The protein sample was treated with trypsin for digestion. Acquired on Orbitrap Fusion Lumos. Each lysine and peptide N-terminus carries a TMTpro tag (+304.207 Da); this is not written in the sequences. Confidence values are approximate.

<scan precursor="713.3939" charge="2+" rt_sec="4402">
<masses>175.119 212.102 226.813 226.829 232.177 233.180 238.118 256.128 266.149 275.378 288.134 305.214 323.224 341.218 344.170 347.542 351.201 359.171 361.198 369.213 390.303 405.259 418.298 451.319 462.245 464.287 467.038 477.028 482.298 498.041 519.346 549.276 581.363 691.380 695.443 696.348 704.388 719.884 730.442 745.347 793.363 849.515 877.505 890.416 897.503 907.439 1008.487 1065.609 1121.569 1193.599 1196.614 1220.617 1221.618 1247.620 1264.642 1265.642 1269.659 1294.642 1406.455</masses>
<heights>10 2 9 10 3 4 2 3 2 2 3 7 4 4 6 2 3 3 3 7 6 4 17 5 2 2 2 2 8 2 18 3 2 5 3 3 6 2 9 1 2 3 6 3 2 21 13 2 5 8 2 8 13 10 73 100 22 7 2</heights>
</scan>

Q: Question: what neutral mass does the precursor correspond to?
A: (m/z − 1.00728) × 2 = 1424.773 Da.

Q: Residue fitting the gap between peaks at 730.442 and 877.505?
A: The spacing comes out at 147.063. That corresponds to phenylalanine (F), residue mass 147.068.

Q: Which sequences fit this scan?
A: LTPNFSTWR (prob. 0.99)

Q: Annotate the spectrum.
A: y1+ at 175.119; intact tag at 305.214; y2-NH3+ at 344.170; internal PNF at 359.171; y2+ at 361.198; a1+ at 390.303; b1+ at 418.298; y3+ at 462.245; b2+ at 519.346; y4+ at 549.276; y5+ at 696.348; precursor-H2O++ at 704.388; b4+ at 730.442; y6-NH3+ at 793.363; a5+ at 849.515; b5+ at 877.505; y7-NH3+ at 890.416; y7+ at 907.439; y8+ at 1008.487